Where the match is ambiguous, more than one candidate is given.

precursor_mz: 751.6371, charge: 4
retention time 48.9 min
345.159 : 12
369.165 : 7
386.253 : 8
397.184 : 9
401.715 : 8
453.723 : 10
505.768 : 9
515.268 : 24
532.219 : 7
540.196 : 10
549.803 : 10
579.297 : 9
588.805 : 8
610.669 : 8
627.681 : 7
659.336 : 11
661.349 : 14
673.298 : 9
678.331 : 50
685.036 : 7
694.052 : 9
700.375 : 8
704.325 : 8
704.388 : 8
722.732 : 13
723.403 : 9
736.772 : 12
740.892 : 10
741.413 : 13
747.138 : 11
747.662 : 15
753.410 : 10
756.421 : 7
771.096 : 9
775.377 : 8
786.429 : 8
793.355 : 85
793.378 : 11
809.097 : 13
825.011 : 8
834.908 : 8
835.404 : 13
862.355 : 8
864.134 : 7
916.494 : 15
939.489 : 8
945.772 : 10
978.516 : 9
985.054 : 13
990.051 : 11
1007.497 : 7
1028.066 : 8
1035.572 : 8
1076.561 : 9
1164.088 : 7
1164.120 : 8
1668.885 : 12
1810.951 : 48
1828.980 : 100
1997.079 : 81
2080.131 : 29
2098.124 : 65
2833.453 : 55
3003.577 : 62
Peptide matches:
- AVEDLREVISNVRPYSPATIDYGSHSK (90%)
Elemental formula: C131H207N37O44; Calculated mass: 3002.5098 Da; Precursor mass error: +3.2 ppm; Backbone bonds with an ion: 8 of 26; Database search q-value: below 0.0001
Peak identities: y5 = 515.268, y6 = 678.331, y7 = 793.355, y7^2 = 397.184, y8^2 = 453.723, y9 = 1007.497, y25 = 2833.453, b13^2 = 741.413, b16 = 1828.980, b18 = 1997.079, b19 = 2098.124, y11-H2O^2 = 579.297, b16-H2O = 1810.951, b19-H2O = 2080.131, parent-H2O^4 = 747.138, parent = 3003.577

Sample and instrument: Sampled organism(s): Arabidopsis thaliana. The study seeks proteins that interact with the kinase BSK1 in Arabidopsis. The sample: material: seedlings; time: 10 days; extract: anti-GFP immunoprecipitation. Protease: trypsin. The spectra come from timsTOF Pro, and fragmentation was by CID.